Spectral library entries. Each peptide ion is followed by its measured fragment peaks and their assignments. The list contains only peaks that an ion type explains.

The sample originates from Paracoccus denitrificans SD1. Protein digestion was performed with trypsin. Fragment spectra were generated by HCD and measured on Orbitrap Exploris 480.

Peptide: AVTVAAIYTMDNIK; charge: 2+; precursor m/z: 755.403
(129.102, 6%) [y1-H2O]
(130.087, 5%) [y1-NH3]
(136.076, 6%) [Y immonium]
(143.118, 58%) [a2]
(147.112, 11%) [y1]
(171.113, 59%) [b2]
(173.128, 43%) [VT-CO internal]
(183.113, 8%) [VT-H2O internal]
(200.139, 5%) [NI-CO internal]
(201.123, 32%) [VT internal]
(228.135, 8%) [NI internal]
(242.150, 12%) [VAA internal]
(254.150, 81%) [b3-H2O]
(256.165, 7%) [AAI internal]
(260.197, 6%) [y2]
(272.160, 89%) [b3]
(343.197, 33%) [TVAA internal]
(343.235, 7%) [a4]
(353.218, 45%) [b4-H2O]
(361.117, 5%) [MDN internal]
(371.229, 19%) [b4]
(374.240, 23%) [y3]
(424.255, 18%) [b5-H2O]
(442.266, 17%) [b5]
(462.165, 6%) [TMDN internal]
(485.307, 5%) [a6]
(489.266, 25%) [y4]
(495.293, 27%) [b6-H2O]
(513.303, 21%) [b6]
(608.377, 7%) [b7-H2O]
(620.307, 24%) [y5]
(721.358, 50%) [y6]
(884.417, 100%) [y7]
(997.502, 65%) [y8]
(1050.534, 7%) [y9-H2O]
(1068.539, 89%) [y9]
(1121.566, 5%) [y10-H2O]
(1139.576, 99%) [y10]
(1238.643, 22%) [y11]
(1339.694, 22%) [y12]
Confidence: very high

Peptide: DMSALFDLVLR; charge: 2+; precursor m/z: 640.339
(120.081, 18%) [F immonium]
(131.082, 6%) [SA-CO internal]
(159.076, 6%) [SA internal]
(175.119, 20%) [y1]
(185.165, 6%) [LV-CO internal]
(213.158, 4%) [LV internal]
(219.080, 92%) [a2]
(247.074, 58%) [b2]
(271.176, 5%) [y2-NH3]
(272.161, 4%) [SAL internal]
(288.201, 4%) [y2]
(316.096, 37%) [b3-H2O]
(334.106, 16%) [b3]
(376.188, 5%) [LFD internal]
(387.134, 31%) [b4-H2O]
(387.272, 6%) [y3]
(405.143, 12%) [b4]
(500.355, 31%) [y4]
(518.231, 4%) [b5]
(615.384, 31%) [y5]
(762.450, 100%) [y6]
(875.535, 60%) [y7]
(946.569, 43%) [y8]
(1033.603, 77%) [y9]
Confidence: very high

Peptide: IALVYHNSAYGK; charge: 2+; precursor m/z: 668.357
(110.071, 8%) [H immonium]
(129.102, 29%) [y1-H2O]
(130.087, 14%) [y1-NH3]
(136.076, 16%) [Y immonium]
(147.113, 22%) [y1]
(157.134, 32%) [a2]
(185.128, 100%) [b2]
(185.165, 15%) [LV-CO internal]
(186.124, 9%) [y2-H2O]
(204.134, 36%) [y2]
(213.160, 8%) [LV internal]
(284.197, 13%) [ALV internal]
(298.212, 61%) [b3]
(301.130, 3%) [YH internal]
(367.197, 19%) [y3]
(369.286, 14%) [a4]
(388.688, 16%) [y7(2+)]
(397.279, 8%) [b4]
(447.263, 8%) [ALVY internal]
(470.221, 25%) [y8(2+)]
(519.756, 19%) [y9(2+)]
(525.269, 8%) [y5]
(576.296, 28%) [y10(2+)]
(611.813, 30%) [y11(2+)]
(639.310, 27%) [y6]
(758.356, 3%) [y7-H2O]
(776.370, 40%) [y7]
(922.417, 4%) [y8-NH3]
(939.430, 84%) [y8]
(951.499, 3%) [b9-H2O]
(969.513, 10%) [b9]
(1038.497, 30%) [y9]
(1133.580, 3%) [y10-H2O]
(1151.575, 16%) [y10]
(1222.612, 5%) [y11]
Confidence: very high

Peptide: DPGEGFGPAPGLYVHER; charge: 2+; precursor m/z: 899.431
(155.081, 6%) [PG internal]
(175.119, 17%) [y1]
(185.092, 12%) [a2]
(187.072, 3%) [GE internal]
(213.087, 13%) [b2]
(226.119, 2%) [GPA internal]
(244.092, 2%) [GEG internal]
(270.108, 13%) [b3]
(284.123, 16%) [PGE internal]
(304.161, 10%) [y2]
(341.145, 9%) [PGEG internal]
(371.155, 6%) [a4]
(399.151, 16%) [b4]
(438.162, 3%) [b5-H2O]
(441.221, 21%) [y3]
(456.172, 20%) [b5]
(485.759, 16%) [y8(2+)]
(488.212, 7%) [PGEGF internal]
(540.287, 11%) [y4]
(545.232, 2%) [PGEGFG internal]
(569.807, 7%) [y10(2+)]
(575.245, 15%) [a6]
(585.229, 5%) [b6-H2O]
(598.316, 13%) [y11(2+)]
(603.241, 34%) [b6]
(642.255, 6%) [b7-H2O]
(660.262, 28%) [b7]
(671.846, 5%) [y12(2+)]
(700.360, 10%) [y13(2+)]
(703.350, 15%) [y5]
(755.875, 2%) [y14-H2O(2+)]
(793.391, 8%) [y15(2+)]
(810.346, 7%) [b9-H2O]
(816.431, 2%) [y6]
(828.349, 21%) [b9]
(832.913, 8%) [y16-H2O(2+)]
(833.414, 9%) [y16-H2O(2+) iso1]
(841.917, 73%) [y16(2+)]
(873.458, 6%) [y7]
(890.429, 16%) [parent-H2O(2+)]
(953.486, 4%) [y8-NH3]
(970.510, 100%) [y8]
(1041.545, 10%) [y9]
(1138.600, 71%) [y10]
(1195.621, 98%) [y11]
(1342.700, 20%) [y12]
(1399.711, 41%) [y13]
(1585.773, 9%) [y15]
Confidence: very high